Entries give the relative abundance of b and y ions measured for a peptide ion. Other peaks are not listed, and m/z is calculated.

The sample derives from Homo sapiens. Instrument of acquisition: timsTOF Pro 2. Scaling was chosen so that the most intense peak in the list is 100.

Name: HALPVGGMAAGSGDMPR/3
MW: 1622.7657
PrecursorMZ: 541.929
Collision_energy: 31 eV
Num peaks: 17
272.172 22 y(2)
322.187 15 b(3)
382.200 33 b(8)^2
403.212 30 y(3)
417.718 28 b(9)^2
419.240 14 b(4)
518.239 33 y(4)
518.309 16 b(5)
575.261 17 y(5)
575.330 7 b(6)
632.352 100 b(7)
662.293 6 y(6)
719.314 6 y(7)
763.392 22 b(8)
790.351 34 y(8)
834.429 20 b(9)
861.388 8 y(9)

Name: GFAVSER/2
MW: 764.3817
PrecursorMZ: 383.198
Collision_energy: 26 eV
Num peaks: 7
276.134 10 b(3)
304.162 9 y(2)
391.194 50 y(3)
490.262 43 y(4)
561.299 100 y(5)
591.277 5 b(6)
708.367 5 y(6)

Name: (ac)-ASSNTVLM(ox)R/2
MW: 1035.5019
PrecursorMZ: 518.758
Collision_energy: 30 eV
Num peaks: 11
322.154 47 y(2)
402.162 11 b(4)
435.238 39 y(3)
503.210 56 b(5)
534.307 100 y(4)
602.278 11 b(6)
635.354 80 y(5)
715.362 13 b(7)
749.397 56 y(6)
836.429 34 y(7)
923.461 72 y(8)

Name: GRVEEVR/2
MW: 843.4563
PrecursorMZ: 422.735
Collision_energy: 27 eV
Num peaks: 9
214.130 5 b(2)
274.187 31 y(2)
313.198 10 b(3)
403.230 38 y(3)
442.241 32 b(4)
532.273 69 y(4)
571.283 100 b(5)
631.341 80 y(5)
670.352 25 b(6)

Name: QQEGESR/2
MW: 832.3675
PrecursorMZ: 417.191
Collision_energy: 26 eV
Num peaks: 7
257.124 6 b(2)
262.151 29 y(2)
391.194 17 y(3)
448.215 73 y(4)
577.258 100 y(5)
659.263 15 b(6)
705.316 13 y(6)

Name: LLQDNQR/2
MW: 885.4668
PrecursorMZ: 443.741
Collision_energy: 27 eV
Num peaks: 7
227.175 18 b(2)
303.178 4 y(2)
355.234 13 b(3)
417.220 41 y(3)
532.247 43 y(4)
660.306 100 y(5)
773.390 70 y(6)

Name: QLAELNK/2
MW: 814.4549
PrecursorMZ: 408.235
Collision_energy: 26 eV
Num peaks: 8
242.150 20 b(2)
261.156 57 y(2)
313.187 38 b(3)
374.240 63 y(3)
503.282 27 y(4)
574.320 100 y(5)
669.357 22 b(6)
687.404 9 y(6)

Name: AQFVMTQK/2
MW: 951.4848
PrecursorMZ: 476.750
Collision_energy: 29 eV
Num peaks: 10
200.103 20 b(2)
275.171 41 y(2)
347.171 20 b(3)
376.219 62 y(3)
446.240 20 b(4)
507.260 75 y(4)
577.280 28 b(5)
606.328 47 y(5)
678.328 36 b(6)
753.396 100 y(6)

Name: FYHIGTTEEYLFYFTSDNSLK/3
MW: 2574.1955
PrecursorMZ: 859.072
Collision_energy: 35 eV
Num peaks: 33
311.139 50 b(2)
347.229 22 y(3)
382.693 45 y(7)^2
448.198 25 b(3)
456.227 53 y(8)^2
461.272 11 y(4)
537.759 64 y(9)^2
539.746 50 b(9)^2
561.282 53 b(4)
576.299 25 y(5)
611.293 31 y(10)^2
618.303 30 b(5)
621.277 87 b(10)^2
663.331 46 y(6)
667.835 30 y(11)^2
677.819 100 b(11)^2
719.351 20 b(6)
749.367 36 y(12)^2
751.354 56 b(12)^2
764.378 86 y(7)
820.399 35 b(7)
832.885 36 b(13)^2
906.419 51 b(14)^2
911.447 53 y(8)
949.441 35 b(8)
956.943 50 b(15)^2
1074.510 21 y(9)
1078.484 22 b(9)
1158.510 21 b(19)^2
1221.579 35 y(10)
1241.547 23 b(10)
1334.663 24 y(11)
1354.631 10 b(11)

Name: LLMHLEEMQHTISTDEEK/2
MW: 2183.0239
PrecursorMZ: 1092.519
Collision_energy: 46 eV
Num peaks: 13
405.198 22 y(3)
495.275 58 b(4)
520.225 42 y(4)
608.359 20 b(5)
621.273 100 y(5)
708.305 42 y(6)
737.401 38 b(6)
821.389 51 y(7)
866.444 55 b(7)
997.485 60 b(8)
1059.495 51 y(9)
1125.543 56 b(9)
1187.554 27 y(10)

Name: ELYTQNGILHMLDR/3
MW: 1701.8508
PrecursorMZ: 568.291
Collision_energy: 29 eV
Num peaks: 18
290.146 46 y(2)
392.710 56 y(6)^2
403.230 52 y(3)
449.252 28 y(7)^2
477.763 79 y(8)^2
534.270 36 y(4)
534.785 68 y(9)^2
598.814 48 y(10)^2
649.338 100 y(11)^2
671.329 31 y(5)
707.363 16 b(12)^2
730.869 77 y(12)^2
784.413 48 y(6)
787.411 29 y(13)^2
897.497 48 y(7)
919.452 26 b(8)
954.519 40 y(8)
1068.562 32 y(9)

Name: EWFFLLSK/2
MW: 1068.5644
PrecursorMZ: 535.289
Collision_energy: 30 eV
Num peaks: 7
234.145 97 y(2)
316.129 27 b(2)
347.229 63 y(3)
460.313 81 y(4)
463.198 39 b(3)
607.381 100 y(5)
754.450 49 y(6)